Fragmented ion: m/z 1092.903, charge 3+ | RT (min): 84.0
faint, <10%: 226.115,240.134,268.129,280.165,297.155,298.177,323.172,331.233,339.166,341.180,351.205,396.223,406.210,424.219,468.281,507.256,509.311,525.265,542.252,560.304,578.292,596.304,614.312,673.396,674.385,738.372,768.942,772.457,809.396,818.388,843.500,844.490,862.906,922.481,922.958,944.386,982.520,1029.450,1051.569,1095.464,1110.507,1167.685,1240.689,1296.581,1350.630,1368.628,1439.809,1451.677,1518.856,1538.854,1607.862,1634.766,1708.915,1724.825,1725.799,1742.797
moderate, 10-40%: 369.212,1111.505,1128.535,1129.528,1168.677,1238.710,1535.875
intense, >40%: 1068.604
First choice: LANGADTTNGNVPAATTTAPSLAVPQAVINDALK
How sure: probable, 90%
Molecular formula: C140H234N40O50
Theoretical neutral mass: 3275.6997 Da
Matched intensity: 72%
Backbone bonds with an ion: 12 of 33
Neutral mass: 3275.687 Da
Stretches of unproven order: L1-D6, T7-N11, P13-A19, P20-L22, P25-Q26, N30-D31, A32-K34
Annotated peaks:
y3	331.233
y5	560.304
y6	673.396
y7	772.457
y8	843.500
y10	1068.604
y11	1167.685
y12	1238.710
y15	1535.875
b6	542.252
b11	1029.450
b12	1128.535
y10-NH3	1051.569
y15-NH3	1518.856
y20-NH3 2+	982.520
b4-NH3	339.166
b12-H2O	1110.507
b12-NH3	1111.505
b15-NH3	1350.630
b16-NH3	1451.677
b19-NH3	1724.825
internal-PAA	240.134
internal-PSL-H2O	280.165
internal-PQA	297.155
internal-PSL	298.177
internal-PAAT	341.180
internal-APSL	369.212
internal-AVPQ	396.223
internal-PSLAV	468.281
internal-PQAVI	509.311

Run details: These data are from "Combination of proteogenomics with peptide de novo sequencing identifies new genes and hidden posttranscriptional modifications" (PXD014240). organism=Sordaria macrospora. Conditions of this sample: strain: R19027 (wild type); genotype: wild type; genome: PRJNA391581; material: mycelium; time: 7 days; medium: BMM liquid medium; method: trypsin digestion, pH 8. Proteins were cut into peptides with trypsin.